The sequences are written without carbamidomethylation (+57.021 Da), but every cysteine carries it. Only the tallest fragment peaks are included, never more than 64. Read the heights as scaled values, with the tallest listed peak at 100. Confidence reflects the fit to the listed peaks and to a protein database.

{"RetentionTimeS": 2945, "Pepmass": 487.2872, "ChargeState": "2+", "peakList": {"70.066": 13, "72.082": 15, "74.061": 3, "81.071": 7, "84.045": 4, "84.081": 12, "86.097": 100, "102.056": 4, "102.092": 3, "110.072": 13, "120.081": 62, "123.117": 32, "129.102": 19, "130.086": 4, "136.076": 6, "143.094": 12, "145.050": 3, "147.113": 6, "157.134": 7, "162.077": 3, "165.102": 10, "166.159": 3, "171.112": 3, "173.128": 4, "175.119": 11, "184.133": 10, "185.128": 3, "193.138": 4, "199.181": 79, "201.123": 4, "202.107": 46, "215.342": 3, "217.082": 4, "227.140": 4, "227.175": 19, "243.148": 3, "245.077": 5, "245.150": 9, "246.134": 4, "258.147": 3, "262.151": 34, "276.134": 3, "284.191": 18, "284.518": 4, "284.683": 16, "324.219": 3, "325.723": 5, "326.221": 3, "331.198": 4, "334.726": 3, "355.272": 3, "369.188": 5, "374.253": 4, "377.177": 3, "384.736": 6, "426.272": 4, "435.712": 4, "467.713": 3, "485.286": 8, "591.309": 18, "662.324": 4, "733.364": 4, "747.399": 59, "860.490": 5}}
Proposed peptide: IIGVTIDSR (prob. 0.99)
Mods: none; Chemical formula: C42H76N12O14; Precursor mass error: -0.6 ppm; Bonds covered: 6 of 8; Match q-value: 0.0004; From protein: Glycine cleavage system P protein (Esi_0221_0023, D7FRW0); Protein positions: 332-340; Neutral mass: 972.560 Da; Residues whose order the peaks leave open: G3-V4, T5-I6
Peak annotations: 72.082 (imm. V) | 74.061 (imm. T) | 86.097 (imm. L/I) | 171.112 (IG internal) | 173.128 (VT-CO internal) | 175.119 (y1) | 199.181 (a2) | 201.123 (VT internal) | 227.175 (b2) | 258.147 (GVT internal) | 262.151 (y2) | 377.177 (y3) | 591.309 (y5) | 747.399 (y7) | 860.490 (y8)

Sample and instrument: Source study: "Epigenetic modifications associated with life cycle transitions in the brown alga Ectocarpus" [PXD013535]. The sample derives from Ectocarpus siliculosus. The sample: strain: Ec32; material: histones from isolated nuclei; extract: acid-extracted histones, SDS-PAGE gel band, protease digest. The digest was prepared with trypsin. For these measurements the instrument was Q Exactive HF-X and fragmentation was done by HCD.